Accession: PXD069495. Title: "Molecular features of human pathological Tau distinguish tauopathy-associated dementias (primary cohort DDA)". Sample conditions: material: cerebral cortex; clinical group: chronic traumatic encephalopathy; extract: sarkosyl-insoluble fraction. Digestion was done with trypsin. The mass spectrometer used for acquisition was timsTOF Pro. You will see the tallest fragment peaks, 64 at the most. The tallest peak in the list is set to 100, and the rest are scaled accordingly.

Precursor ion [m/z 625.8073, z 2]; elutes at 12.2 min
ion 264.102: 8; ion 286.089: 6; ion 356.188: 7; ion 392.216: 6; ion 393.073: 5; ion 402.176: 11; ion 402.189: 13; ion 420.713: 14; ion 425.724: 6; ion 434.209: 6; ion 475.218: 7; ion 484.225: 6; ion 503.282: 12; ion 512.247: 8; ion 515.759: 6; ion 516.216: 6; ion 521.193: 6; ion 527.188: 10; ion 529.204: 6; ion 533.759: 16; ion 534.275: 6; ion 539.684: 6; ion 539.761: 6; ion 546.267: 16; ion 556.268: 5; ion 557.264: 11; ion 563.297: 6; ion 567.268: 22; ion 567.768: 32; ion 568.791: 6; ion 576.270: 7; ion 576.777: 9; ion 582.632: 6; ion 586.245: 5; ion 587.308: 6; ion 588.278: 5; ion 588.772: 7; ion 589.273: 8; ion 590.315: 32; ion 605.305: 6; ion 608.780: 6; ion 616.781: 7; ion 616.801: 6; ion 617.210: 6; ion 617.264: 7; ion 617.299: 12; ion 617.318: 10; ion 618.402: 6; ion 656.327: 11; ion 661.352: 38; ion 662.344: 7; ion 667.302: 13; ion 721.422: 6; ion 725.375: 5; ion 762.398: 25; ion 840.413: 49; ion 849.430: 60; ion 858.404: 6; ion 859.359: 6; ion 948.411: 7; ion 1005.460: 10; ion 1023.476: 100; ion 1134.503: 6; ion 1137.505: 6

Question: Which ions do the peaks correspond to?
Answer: 503.282 y5, 590.315 y6, 661.352 y7, 762.398 y8, 849.430 y9, 1023.476 y10, 576.270 y11++, 402.176 b3, 1005.460 y10-H2O, 1134.503 y11-NH3, 567.268 y11-H2O++, 859.359 b9-NH3, 616.801 parent-H2O++, 576.777 y11++ isotope

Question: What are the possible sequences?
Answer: VQC[Propionamide]STASGAEVK 0.99

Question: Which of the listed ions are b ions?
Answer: b3.

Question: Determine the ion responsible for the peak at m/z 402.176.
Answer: Peak m/z 402.176 -> b3: the first 3 residues (VQC), charge 1+.

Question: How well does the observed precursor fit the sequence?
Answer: The computed m/z is 625.8059; the error is therefore +2.2 ppm.